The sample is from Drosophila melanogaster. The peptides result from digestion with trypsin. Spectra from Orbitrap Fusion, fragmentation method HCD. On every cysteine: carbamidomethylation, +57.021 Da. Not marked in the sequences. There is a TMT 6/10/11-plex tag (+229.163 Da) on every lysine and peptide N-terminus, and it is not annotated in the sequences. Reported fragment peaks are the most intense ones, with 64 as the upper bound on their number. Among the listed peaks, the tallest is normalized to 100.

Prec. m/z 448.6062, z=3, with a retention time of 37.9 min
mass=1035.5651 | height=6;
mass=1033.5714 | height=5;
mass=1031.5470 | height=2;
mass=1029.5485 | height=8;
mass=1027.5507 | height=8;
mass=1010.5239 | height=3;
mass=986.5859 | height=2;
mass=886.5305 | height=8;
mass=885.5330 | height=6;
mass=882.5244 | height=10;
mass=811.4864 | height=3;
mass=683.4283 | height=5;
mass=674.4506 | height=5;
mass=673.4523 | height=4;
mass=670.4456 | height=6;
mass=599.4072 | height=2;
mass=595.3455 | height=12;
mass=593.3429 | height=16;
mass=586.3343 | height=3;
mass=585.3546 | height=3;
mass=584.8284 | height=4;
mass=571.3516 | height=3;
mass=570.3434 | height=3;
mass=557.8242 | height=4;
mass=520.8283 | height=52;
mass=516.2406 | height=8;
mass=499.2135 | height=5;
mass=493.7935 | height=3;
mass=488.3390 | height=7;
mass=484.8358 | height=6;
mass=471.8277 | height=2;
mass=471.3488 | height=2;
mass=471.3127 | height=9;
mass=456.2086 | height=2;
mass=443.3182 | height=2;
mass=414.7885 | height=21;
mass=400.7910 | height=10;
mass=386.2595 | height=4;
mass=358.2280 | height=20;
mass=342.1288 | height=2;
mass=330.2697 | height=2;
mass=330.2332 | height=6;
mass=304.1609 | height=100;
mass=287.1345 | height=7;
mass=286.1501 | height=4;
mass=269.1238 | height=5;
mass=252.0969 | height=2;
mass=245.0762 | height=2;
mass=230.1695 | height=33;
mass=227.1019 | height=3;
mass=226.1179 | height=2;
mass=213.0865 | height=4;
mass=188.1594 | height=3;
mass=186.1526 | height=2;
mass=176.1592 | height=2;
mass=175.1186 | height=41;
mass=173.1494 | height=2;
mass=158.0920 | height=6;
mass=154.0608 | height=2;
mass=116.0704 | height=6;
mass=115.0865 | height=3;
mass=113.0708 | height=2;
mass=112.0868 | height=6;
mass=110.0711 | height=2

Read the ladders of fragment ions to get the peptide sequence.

Precursor m/z = 448.6062, charge = 3+, neutral mass = 1342.797 Da.

y ions, from the C-terminus, starting at water plus a proton (19.018):
y1 175.1186: +156.1008 = R
y2 304.1609: +129.0423 = E
y4 516.2406: +212.0797 = a gap (could be D + P, in either order)
y6 986.5859: +470.3453 = a gap (could be K(+229.16) + L/I, in either order)
Going from the last y ion to the whole peptide (MH+): 357.22 = Q with the terminal +229.16

Beginning at a proton (1.007), read the b ions from the N-terminus:
b1 358.2280: +357.2207 = Q with the terminal +229.16
b2 471.3127: +113.0847 = L/I

Across the two ladders, b 471.3127 to the complement of y 516.2406: 357.26 = K(+229.16)

These singly charged ions give only part of the sequence: QLK{212.0797}ER. I and L are not distinguished.

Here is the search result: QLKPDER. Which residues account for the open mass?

PD accounts for the 212.0797 gap (calc. 212.080).
The peptide's calculated mass is 1342.797 Da.

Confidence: 0.95
Matched peaks: y2 = 304.16, b5²⁺ = 520.83, y1 = 175.12, whole tag = 230.17, b3²⁺ = 414.79, b1 = 358.23, b2 = 471.31, y4 = 516.24, y2-NH3 = 287.13, y1-NH3 = 158.09, Imm-R-NH3 = 112.09, a1 = 330.23, internal LKPD = 683.43, y4-NH3 = 499.21, internal PD = 213.09, y2-H2O = 286.15, y6²⁺ = 493.79, b6²⁺ = 585.35, internal KPD = 570.34, a2 = 443.32, internal LK = 471.35, internal PDE = 342.13, internal DE = 245.08, y6 = 986.59